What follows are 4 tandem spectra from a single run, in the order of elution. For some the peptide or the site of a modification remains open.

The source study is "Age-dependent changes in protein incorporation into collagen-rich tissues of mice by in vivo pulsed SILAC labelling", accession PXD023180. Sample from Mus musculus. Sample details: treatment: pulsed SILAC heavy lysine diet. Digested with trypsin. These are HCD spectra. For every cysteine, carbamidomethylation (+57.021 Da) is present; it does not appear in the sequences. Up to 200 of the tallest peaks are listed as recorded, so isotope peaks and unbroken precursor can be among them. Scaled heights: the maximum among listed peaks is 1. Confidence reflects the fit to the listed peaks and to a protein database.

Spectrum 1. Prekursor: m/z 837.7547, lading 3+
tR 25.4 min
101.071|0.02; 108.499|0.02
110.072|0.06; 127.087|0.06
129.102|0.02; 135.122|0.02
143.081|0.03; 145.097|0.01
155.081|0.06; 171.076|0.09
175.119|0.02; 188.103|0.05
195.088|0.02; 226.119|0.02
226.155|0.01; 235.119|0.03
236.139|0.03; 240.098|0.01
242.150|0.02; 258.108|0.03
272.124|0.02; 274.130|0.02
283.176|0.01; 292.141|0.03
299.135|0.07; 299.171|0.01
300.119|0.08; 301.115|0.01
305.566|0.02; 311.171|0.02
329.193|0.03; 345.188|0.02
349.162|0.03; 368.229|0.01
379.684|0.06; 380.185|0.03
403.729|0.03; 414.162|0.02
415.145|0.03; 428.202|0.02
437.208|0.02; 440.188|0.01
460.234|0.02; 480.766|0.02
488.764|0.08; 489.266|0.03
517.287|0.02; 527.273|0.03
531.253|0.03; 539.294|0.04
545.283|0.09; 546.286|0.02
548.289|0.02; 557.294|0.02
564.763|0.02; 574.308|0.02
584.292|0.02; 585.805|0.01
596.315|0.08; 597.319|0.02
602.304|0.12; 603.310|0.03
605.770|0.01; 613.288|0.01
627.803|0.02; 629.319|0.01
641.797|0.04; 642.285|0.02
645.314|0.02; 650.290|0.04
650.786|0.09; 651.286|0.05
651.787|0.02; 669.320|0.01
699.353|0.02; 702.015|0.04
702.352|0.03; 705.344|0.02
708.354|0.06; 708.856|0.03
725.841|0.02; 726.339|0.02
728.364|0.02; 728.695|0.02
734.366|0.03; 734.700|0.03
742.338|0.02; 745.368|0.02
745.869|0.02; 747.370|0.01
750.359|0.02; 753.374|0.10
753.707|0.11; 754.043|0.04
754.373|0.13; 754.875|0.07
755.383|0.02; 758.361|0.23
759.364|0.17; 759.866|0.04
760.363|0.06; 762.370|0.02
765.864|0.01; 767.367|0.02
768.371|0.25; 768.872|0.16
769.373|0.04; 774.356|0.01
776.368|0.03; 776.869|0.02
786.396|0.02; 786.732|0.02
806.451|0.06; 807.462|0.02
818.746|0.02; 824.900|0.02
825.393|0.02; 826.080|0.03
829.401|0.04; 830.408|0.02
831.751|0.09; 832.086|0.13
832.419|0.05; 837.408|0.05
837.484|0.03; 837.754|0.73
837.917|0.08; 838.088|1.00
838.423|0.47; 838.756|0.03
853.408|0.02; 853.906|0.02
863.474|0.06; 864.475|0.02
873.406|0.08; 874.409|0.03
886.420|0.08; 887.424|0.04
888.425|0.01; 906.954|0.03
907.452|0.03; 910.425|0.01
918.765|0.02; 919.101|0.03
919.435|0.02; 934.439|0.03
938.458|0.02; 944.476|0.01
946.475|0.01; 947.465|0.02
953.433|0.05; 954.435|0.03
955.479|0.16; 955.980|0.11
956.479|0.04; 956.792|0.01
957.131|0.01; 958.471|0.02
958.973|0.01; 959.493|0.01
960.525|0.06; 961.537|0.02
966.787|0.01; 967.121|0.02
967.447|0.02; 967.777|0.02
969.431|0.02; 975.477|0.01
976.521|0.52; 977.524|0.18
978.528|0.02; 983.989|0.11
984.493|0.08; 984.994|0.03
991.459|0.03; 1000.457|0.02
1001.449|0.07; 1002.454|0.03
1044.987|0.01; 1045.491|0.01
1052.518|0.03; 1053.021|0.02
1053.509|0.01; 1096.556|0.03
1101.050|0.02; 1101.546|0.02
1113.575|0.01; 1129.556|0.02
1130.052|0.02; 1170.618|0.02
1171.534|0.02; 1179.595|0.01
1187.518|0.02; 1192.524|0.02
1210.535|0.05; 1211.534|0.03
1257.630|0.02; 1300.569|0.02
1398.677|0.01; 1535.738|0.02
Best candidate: GPVGPHGPPGKDGTSGHP[Oxidation]GPIGPP[Oxidation]GPR (confidence 65%); other (confidence 35%)
Ions assigned:
175.12 y1
329.19 y3
539.29 y5
596.32 y6
806.45 y8
403.73 y8^2
863.47 y9
976.52 y10
488.76 y10^2
1113.58 y11
557.29 y11^2
585.81 y12^2
1257.63 y13
629.32 y13^2
708.35 y15^2
765.86 y16^2
906.95 y19^2
955.48 y20^2
983.99 y21^2
1052.52 y22^2
1101.05 y23^2
1129.56 y24^2
753.37 y24^3
786.40 y25^3
818.75 y26^3
155.08 b2
311.17 b4
545.28 b6
602.30 b7
699.35 b8
1096.56 b12
1398.68 b16
1535.74 b17
768.37 b17^2
824.90 b18^2
853.41 b19^2
958.47 b21^2
959.49 y10-NH3
946.48 y20-H2O^2
975.48 y21-NH3^2
236.14 b3-H2O
527.27 b6-H2O
584.29 b7-H2O
127.09 a2
226.16 a3
283.18 a4
517.29 a6
574.31 a7
831.75 parent-H2O^3
837.75 parent^3
143.08 internal P[Oxidation]G-CO
171.08 internal P[Oxidation]G
195.09 internal HG
235.12 internal PH
292.14 internal GPH
349.16 internal GPHG
110.07 imm. H
489.27 y10^2 M+1
546.29 b6 M+1
597.32 y6 M+1
603.31 b7 M+1
708.86 y15^2 M+1
753.71 y24^3 M+1
754.04 y24^3 M+2
768.87 b17^2 M+1
769.37 b17^2 M+2
786.73 y25^3 M+1
807.46 y8 M+1
832.09 parent-H2O^3 M+1
832.42 parent-H2O^3 M+2
838.09 parent^3 M+1
838.42 parent^3 M+2
838.76 parent^3 M+3
853.91 b19^2 M+1
864.48 y9 M+1
907.45 y19^2 M+1
955.98 y20^2 M+1
956.48 y20^2 M+2
958.97 b21^2 M+1
977.52 y10 M+1
978.53 y10 M+2
984.49 y21^2 M+1
984.99 y21^2 M+2
1053.02 y22^2 M+1
1101.55 y23^2 M+1
1130.05 y24^2 M+1

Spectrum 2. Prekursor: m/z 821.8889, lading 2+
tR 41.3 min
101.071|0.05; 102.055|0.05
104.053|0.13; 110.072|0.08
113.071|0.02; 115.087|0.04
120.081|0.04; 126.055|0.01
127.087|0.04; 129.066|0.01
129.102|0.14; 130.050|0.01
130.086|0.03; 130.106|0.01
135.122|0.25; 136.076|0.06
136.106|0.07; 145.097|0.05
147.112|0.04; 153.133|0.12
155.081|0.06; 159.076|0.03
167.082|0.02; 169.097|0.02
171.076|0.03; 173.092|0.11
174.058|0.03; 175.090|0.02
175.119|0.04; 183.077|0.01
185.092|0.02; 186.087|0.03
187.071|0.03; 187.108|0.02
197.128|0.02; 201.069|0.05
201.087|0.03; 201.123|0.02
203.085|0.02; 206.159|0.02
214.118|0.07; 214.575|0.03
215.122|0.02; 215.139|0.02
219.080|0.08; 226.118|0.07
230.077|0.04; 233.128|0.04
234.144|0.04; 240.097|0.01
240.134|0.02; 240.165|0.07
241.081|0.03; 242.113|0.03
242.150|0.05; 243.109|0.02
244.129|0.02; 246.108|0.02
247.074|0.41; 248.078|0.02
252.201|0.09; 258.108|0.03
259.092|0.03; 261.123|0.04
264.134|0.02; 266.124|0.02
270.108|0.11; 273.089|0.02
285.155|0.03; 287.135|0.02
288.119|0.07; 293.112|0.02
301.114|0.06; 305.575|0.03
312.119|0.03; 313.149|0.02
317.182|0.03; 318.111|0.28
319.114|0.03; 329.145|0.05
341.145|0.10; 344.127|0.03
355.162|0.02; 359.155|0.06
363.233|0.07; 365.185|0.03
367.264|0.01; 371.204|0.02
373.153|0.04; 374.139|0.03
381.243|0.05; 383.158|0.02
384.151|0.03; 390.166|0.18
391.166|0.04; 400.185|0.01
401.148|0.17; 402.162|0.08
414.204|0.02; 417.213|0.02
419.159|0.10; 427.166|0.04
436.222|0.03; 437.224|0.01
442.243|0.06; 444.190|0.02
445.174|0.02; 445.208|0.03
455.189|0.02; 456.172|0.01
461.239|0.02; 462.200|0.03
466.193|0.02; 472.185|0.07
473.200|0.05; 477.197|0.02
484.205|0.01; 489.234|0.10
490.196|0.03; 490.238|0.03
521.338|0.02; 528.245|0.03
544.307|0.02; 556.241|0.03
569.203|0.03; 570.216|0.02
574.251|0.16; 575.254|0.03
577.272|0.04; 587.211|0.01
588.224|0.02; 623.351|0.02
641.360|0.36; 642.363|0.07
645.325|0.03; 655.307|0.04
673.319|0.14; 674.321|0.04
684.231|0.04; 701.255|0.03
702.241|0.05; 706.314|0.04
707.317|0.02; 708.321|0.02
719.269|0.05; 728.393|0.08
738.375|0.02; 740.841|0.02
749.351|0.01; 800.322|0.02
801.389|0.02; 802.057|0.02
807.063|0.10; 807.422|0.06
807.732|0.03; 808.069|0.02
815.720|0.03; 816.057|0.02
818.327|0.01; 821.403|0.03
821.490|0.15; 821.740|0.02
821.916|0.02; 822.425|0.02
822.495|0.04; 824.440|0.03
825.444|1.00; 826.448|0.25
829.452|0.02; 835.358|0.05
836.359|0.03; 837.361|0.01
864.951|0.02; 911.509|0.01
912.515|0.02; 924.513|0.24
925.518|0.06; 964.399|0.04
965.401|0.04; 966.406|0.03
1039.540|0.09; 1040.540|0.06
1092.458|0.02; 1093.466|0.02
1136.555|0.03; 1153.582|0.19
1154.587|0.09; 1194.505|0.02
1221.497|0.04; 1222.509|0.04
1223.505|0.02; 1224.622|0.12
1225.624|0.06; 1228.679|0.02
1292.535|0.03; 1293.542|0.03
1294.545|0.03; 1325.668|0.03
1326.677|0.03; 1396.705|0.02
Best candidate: MDATANDVPSPYEVK[Label:13C(6)] (confidence 99%)
Organism: Mus musculus
Ions assigned:
153.13 y1
252.20 y2
381.24 y3
544.31 y4
641.36 y5
728.39 y6
825.44 y7
924.51 y8
1039.54 y9
1153.58 y10
1224.62 y11
1325.67 y12
1396.71 y13
247.07 b2
318.11 b3
419.16 b4
490.20 b5
719.27 b7
818.33 b8
135.12 y1-H2O
136.11 y1-NH3
363.23 y3-H2O
623.35 y5-H2O
1136.56 y10-NH3
401.15 b4-H2O
472.19 b5-H2O
587.21 b6-NH3
701.26 b7-H2O
702.24 b7-NH3
800.32 b8-H2O
219.08 a2
391.17 a4
462.20 a5
145.10 internal AT-CO
155.08 internal AT-H2O
159.08 internal DA-CO
167.08 internal PS-H2O
173.09 internal AT
185.09 internal PS
186.09 internal AN
187.07 internal DA
197.13 internal VP
226.12 internal ATA-H2O
230.08 internal ND
233.13 internal PY-CO
244.13 internal ATA
261.12 internal PY
270.11 internal DAT-H2O
287.14 internal TAN
288.12 internal DAT
293.11 internal YE
301.11 internal AND
329.15 internal NDV
359.16 internal DATA
390.17 internal PYE
400.19 internal ANDV
402.16 internal TAND
445.21 internal PSPY
477.20 internal SPYE
489.23 internal PYEV
574.25 internal PSPYE
673.32 internal PSPYEV
102.06 imm. E
104.05 imm. M
136.08 imm. Y
248.08 b2 M+1
319.11 b3 M+1
490.24 internal PYEV M+1
575.25 internal PSPYE M+1
642.36 y5 M+1
674.32 internal PSPYEV M+1
826.45 y7 M+1
925.52 y8 M+1
1040.54 y9 M+1
1154.59 y10 M+1
1225.62 y11 M+1
1326.68 y12 M+1

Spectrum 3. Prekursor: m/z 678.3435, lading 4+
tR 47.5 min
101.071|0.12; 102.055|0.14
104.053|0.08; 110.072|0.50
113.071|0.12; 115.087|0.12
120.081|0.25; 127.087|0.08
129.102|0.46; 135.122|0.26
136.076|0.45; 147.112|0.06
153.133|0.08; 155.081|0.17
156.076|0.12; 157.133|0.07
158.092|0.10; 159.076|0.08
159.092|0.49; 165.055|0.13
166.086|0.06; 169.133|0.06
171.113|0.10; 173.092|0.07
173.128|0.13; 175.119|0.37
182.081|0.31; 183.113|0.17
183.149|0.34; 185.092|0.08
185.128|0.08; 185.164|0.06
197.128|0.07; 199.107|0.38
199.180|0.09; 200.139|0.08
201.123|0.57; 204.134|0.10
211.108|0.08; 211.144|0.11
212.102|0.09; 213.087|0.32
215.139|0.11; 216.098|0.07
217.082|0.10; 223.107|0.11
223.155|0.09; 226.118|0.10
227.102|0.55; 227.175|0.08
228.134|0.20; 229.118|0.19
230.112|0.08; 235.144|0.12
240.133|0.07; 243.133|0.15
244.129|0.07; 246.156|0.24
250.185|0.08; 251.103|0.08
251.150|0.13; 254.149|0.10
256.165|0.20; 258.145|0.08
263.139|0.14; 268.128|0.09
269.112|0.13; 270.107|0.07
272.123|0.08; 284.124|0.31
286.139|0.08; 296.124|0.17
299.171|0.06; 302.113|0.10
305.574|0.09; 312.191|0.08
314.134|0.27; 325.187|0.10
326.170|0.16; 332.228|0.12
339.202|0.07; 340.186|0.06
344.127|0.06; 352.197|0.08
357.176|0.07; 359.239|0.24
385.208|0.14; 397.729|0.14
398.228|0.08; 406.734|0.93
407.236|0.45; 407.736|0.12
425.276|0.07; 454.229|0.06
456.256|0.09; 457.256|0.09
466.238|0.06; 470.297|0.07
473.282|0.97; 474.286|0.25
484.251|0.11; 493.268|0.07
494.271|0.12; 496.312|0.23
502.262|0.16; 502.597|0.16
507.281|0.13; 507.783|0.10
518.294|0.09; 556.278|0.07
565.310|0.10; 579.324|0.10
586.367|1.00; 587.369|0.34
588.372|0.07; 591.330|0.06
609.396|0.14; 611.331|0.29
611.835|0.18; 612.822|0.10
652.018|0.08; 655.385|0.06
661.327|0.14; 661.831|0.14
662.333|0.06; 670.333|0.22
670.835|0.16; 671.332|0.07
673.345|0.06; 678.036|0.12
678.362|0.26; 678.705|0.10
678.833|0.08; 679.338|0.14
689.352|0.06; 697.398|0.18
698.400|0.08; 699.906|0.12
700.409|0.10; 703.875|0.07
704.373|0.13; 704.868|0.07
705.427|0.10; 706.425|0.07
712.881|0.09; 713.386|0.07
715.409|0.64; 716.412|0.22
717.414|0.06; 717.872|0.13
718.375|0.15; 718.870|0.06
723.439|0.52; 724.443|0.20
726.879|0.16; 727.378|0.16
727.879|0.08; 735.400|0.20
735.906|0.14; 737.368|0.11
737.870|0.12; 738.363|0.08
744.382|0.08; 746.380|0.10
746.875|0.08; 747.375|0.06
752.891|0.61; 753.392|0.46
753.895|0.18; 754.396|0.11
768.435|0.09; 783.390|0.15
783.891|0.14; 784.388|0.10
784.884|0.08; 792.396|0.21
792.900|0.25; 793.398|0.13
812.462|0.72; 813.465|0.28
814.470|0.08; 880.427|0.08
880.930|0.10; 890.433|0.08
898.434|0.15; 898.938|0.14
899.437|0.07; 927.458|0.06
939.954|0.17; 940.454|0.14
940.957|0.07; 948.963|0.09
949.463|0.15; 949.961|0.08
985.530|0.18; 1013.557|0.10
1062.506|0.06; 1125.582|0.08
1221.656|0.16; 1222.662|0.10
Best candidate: EVWDKDKTSIHIMPDTPEINLAR picked at isotope +2 (confidence 90%)
Organism: Mus musculus
Ions assigned:
175.12 y1
246.16 y2
359.24 y3
473.28 y4
586.37 y5
715.41 y6
812.46 y7
406.73 y7^2
457.26 y8^2
1125.58 y10
229.12 b2
670.33 b11^2
726.88 b12^2
792.40 b13^2
898.43 b15^2
948.96 b16^2
158.09 y1-NH3
456.26 y4-NH3
697.40 y6-H2O
397.73 y7-H2O^2
211.11 b2-H2O
661.33 b11-H2O^2
717.87 b12-H2O^2
783.39 b13-H2O^2
939.95 b16-H2O^2
102.06 a1
201.12 a2
673.35 parent-H2O^4
157.13 internal LA-CO
171.11 internal TP-CO
185.09 internal PD-CO
185.13 internal LA
199.11 internal TP
200.14 internal IN-CO
213.09 internal PD
215.14 internal EI-CO
217.08 internal DT
223.16 internal IH-CO
227.10 internal PE
228.13 internal IN
243.13 internal EI
244.13 internal DK
251.15 internal IH
296.12 internal PDT-H2O
299.17 internal NLA
302.11 internal WD
314.13 internal PDT
340.19 internal PEI
344.13 internal MPD
357.18 internal EIN
454.23 internal PEIN
104.05 imm. M
110.07 imm. H
159.09 imm. W
398.23 y7-H2O^2 M+1
407.24 y7^2 M+1
407.74 y7^2 M+2
474.29 y4 M+1
587.37 y5 M+1
588.37 y5 M+2
661.83 b11-H2O^2 M+1
662.33 b11-H2O^2 M+2
670.84 b11^2 M+1
671.33 b11^2 M+2
698.40 y6-H2O M+1
716.41 y6 M+1
717.41 y6 M+2
718.38 b12-H2O^2 M+1
718.87 b12-H2O^2 M+2
727.38 b12^2 M+1
727.88 b12^2 M+2
783.89 b13-H2O^2 M+1
784.39 b13-H2O^2 M+2
784.88 b13-H2O^2 M+3
792.90 b13^2 M+1
793.40 b13^2 M+2
813.47 y7 M+1
814.47 y7 M+2
898.94 b15^2 M+1
899.44 b15^2 M+2
940.45 b16-H2O^2 M+1
940.96 b16-H2O^2 M+2
949.46 b16^2 M+1
949.96 b16^2 M+2

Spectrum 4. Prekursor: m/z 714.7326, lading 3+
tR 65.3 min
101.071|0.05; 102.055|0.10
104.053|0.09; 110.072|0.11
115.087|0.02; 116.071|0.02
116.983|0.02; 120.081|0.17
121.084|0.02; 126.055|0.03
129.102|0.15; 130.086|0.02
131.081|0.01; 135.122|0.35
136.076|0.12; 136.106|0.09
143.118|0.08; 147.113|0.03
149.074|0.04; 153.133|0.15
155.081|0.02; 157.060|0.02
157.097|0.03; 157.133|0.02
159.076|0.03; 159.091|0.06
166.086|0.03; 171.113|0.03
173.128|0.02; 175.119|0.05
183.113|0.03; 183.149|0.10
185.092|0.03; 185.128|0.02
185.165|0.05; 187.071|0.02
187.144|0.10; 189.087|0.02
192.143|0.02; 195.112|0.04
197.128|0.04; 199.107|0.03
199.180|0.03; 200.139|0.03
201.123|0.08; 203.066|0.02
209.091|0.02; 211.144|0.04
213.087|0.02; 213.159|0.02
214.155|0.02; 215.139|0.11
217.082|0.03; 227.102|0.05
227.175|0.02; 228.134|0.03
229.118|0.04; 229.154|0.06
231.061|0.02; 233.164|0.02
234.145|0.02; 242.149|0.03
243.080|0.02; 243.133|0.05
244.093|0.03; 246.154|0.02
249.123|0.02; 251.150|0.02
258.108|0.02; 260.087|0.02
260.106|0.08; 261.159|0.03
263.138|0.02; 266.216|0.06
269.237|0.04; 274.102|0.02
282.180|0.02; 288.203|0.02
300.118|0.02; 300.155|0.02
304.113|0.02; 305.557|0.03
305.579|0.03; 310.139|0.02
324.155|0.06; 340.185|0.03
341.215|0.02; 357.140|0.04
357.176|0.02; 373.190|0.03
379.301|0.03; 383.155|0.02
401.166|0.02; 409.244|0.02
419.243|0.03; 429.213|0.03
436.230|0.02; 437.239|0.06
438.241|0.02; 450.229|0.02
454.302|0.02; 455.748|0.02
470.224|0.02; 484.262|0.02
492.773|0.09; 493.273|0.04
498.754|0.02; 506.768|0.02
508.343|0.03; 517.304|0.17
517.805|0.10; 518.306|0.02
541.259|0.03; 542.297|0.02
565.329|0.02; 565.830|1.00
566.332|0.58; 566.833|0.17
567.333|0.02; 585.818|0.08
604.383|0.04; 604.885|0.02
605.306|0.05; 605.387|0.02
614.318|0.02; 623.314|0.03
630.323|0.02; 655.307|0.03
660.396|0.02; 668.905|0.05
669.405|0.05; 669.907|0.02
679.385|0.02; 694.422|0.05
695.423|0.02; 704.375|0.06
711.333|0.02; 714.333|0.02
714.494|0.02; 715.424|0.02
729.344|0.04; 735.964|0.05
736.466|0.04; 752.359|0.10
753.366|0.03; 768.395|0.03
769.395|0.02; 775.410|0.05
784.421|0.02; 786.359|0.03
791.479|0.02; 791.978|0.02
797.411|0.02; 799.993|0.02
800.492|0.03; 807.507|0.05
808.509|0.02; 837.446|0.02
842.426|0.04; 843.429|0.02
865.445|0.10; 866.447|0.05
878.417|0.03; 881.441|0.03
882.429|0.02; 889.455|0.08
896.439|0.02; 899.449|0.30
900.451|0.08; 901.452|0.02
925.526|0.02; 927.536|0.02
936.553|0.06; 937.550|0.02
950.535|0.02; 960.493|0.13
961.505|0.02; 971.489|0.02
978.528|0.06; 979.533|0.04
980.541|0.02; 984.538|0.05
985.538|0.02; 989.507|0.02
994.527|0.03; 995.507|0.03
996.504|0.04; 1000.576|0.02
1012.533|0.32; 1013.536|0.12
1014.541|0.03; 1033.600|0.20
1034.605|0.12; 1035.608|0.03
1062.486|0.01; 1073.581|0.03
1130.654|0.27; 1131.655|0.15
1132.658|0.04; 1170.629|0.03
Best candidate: K[Label:13C(6)]K[Label:13C(6)]DDDDLGIPPEIWELLK[Label:13C(6)] (confidence 99%)
Organism: Mus musculus
Ions assigned:
153.13 y1
266.22 y2
379.30 y3
508.34 y4
694.42 y5
807.51 y6
936.55 y7
1033.60 y8
517.30 y8^2
1130.65 y9
565.83 y9^2
269.24 b2
135.12 b2^2
614.32 b5
729.34 b6
842.43 b7
899.45 b8
450.23 b8^2
1012.53 b9
506.77 b9^2
136.11 y1-NH3
711.33 b6-H2O
881.44 b8-H2O
882.43 b8-NH3
994.53 b9-H2O
995.51 b9-NH3
984.54 a9
143.12 internal LG-CO
171.11 internal LG
183.15 internal IP-CO
195.11 internal PP
199.11 internal PE-CO
199.18 internal LL-CO
201.12 internal DL-CO
203.07 internal DD-CO
209.09 internal PE-H2O
211.14 internal IP
215.14 internal EI-CO
227.10 internal PE
227.18 internal LL
229.12 internal DL
231.06 internal DD
243.13 internal EI
324.16 internal PPE
340.19 internal PEI
401.17 internal DDLG
429.21 internal EIW
437.24 internal IPPE
542.30 internal IWEL
623.31 internal PPEIW
655.31 internal PEIWE
752.36 internal PPEIWE
768.40 internal PEIWEL
102.06 imm. E
159.09 imm. W
438.24 internal IPPE M+1
517.81 y8^2 M+1
518.31 y8^2 M+2
566.33 y9^2 M+1
566.83 y9^2 M+2
567.33 y9^2 M+3
695.42 y5 M+1
753.37 internal PPEIWE M+1
769.40 internal PEIWEL M+1
808.51 y6 M+1
843.43 b7 M+1
900.45 b8 M+1
901.45 b8 M+2
937.55 y7 M+1
985.54 a9 M+1
1013.54 b9 M+1
1014.54 b9 M+2
1034.61 y8 M+1
1035.61 y8 M+2
1131.66 y9 M+1
1132.66 y9 M+2